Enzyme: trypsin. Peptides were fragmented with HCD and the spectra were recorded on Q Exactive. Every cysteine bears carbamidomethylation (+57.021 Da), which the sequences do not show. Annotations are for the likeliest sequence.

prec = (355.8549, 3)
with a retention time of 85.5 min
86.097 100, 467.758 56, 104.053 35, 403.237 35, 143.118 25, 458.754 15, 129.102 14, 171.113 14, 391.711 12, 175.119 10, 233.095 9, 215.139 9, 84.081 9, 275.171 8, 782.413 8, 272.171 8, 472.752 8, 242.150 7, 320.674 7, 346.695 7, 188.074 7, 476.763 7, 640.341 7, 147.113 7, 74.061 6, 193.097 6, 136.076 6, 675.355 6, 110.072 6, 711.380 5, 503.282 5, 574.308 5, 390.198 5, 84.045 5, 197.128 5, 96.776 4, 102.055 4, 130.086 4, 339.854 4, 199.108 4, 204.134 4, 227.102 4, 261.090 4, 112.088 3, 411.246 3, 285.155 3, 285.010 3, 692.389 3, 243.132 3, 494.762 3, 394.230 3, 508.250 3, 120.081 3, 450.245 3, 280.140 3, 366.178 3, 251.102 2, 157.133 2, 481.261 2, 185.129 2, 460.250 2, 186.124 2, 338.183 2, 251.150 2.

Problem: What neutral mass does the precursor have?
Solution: 1064.543 Da, where the mass equals 3 times (m/z − 1.00728).

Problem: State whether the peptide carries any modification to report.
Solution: Negative.

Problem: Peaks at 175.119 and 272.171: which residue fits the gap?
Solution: Gap: 97.052 | Match: proline (P) | Residue mass: 97.053

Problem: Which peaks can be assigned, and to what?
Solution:
74.061: imm T
84.045: imm E-H2O
86.097: imm L/I
102.055: imm E
104.053: imm M
112.088: imm R-NH3
136.076: imm Y
175.119: y1
197.128: internal-LT-H2O
215.139: internal-LT
233.095: a2
243.132: internal-EL
261.090: b2
272.171: y2
338.183: y5-NH3++
346.695: y5++
394.230: y6-H2O++
403.237: y6++
411.246: y3-NH3
458.754: y7-H2O++
467.758: y7++
574.308: y4-NH3
675.355: y5-NH3
692.389: y5

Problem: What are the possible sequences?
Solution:
  MELTYRPR [0.99]

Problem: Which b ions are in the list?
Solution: b2.

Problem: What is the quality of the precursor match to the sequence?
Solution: The m/z should be 355.8552 in theory, so the error is -0.8 ppm.